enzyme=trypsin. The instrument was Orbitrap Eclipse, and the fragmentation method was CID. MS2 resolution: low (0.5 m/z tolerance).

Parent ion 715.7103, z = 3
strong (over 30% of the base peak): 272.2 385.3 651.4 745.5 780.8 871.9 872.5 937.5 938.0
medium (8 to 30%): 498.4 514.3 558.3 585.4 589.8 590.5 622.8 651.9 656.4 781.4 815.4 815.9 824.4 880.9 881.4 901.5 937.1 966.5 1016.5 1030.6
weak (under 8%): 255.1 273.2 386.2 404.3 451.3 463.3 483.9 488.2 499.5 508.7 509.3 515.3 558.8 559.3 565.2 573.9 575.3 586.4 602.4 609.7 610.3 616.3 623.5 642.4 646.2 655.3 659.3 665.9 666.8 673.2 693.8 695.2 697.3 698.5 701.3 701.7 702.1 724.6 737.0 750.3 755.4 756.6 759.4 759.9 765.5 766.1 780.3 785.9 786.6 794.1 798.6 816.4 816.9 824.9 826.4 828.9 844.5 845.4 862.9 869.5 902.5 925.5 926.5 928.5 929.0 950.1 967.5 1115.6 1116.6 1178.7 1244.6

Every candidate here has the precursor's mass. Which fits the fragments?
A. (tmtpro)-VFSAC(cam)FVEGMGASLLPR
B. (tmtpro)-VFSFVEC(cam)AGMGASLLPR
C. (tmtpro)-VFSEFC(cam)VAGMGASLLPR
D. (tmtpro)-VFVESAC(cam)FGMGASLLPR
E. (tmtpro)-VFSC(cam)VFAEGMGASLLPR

A; (tmtpro)-VFSAC(cam)FVEGMGASLLPR.

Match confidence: 0.99
Fragment annotation:
272.2	y2 +PR
385.3	y3 +L
498.4	y4 +L
585.4	y5 +S
656.4	y6 +A
844.5	y8 +MG
901.5	y9 +G
451.3	y9 2+
1030.6	y10 +E
404.3	b1 +(tmtpro)-V
869.5	b5
1016.5	b6 +F
1115.6	b7 +V
558.3	b7 2+
1244.6	b8 +E
622.8	b8 2+
651.4	b9 2+ +G
745.5	b11 2+ +MG
780.8	b12 2+ +A
824.4	b13 2+ +S
880.9	b14 2+ +L
937.5	b15 2+ +L
255.1	y2-NH3
815.4	b13-H2O 2+
871.9	y16 2+ or b14-H2O 2+
386.2	y3 iso1
499.5	y4 iso1
586.4	y5 iso1
845.4	y8 iso1
902.5	y9 iso1
1116.6	b7 iso1